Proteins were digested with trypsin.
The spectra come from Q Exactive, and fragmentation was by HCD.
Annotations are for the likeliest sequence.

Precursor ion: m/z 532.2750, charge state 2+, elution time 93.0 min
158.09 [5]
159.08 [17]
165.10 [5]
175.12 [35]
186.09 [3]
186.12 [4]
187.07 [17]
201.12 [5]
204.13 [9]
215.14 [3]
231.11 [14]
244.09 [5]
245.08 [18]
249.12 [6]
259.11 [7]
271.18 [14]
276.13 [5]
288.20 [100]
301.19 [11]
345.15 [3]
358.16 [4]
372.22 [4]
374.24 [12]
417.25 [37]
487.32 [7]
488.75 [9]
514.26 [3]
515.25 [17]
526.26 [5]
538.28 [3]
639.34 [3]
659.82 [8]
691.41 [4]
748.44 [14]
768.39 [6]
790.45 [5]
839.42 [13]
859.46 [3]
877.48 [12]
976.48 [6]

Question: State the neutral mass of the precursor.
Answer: 1062.535 Da, the result of (m/z minus 1.00728) times 2.

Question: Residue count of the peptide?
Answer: 11 residues long.

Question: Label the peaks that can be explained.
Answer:
204.13 → y2 +GK
374.24 → y4 +GL
487.32 → y5 +L
691.41 → y7 +GF
748.44 → y8 +G
877.48 → y9 +E
187.07 → b2 +GE
186.12 → y2-H2O
859.46 → y9-H2O
159.08 → a2
244.09 → EGG internal

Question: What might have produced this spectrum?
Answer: GEEGGFLGLGK [0.99]

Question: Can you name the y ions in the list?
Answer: y2, y4, y5, y7, y8 and y9.

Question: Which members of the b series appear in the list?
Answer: b2.

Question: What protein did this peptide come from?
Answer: Uncharacterized protein (aq_397, O66716), residues 102 to 112.

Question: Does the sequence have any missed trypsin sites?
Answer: Count: 0.